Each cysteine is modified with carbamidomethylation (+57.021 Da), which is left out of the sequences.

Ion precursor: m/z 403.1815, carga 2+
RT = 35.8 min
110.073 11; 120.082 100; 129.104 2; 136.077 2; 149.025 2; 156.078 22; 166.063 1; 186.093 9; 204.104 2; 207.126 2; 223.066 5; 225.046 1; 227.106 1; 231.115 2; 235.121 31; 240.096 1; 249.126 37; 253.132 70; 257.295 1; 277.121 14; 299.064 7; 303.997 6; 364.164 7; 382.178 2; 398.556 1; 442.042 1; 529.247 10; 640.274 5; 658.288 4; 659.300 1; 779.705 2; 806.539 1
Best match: FEFQ[+0.9840]PH
Estimated confidence: confident
Modified residues: deamidation on Q4
Chemical formula: C39H48N8O11
Monoisotopic mass: 804.3443 Da
Precursor error: +5.2 ppm
Explained intensity: 87%
Bond coverage: 5 of 5
Observed mass: 804.348 Da
Residues whose order the peaks leave open: none
Fragment annotation: 120.082 -> imm. F, 253.132 -> y2, 249.126 -> a2, 235.121 -> y2-H2O, 156.078 -> y1, 277.121 -> b2, 110.073 -> imm. H, 529.247 -> y4, 364.164 -> y3-H2O, 640.274 -> y5-H2O, 658.288 -> y5, 382.178 -> y3, 227.106 -> int Q[+0.9840]P

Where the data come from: Species sampled: Homo sapiens. The peptide ions were fragmented by HCD.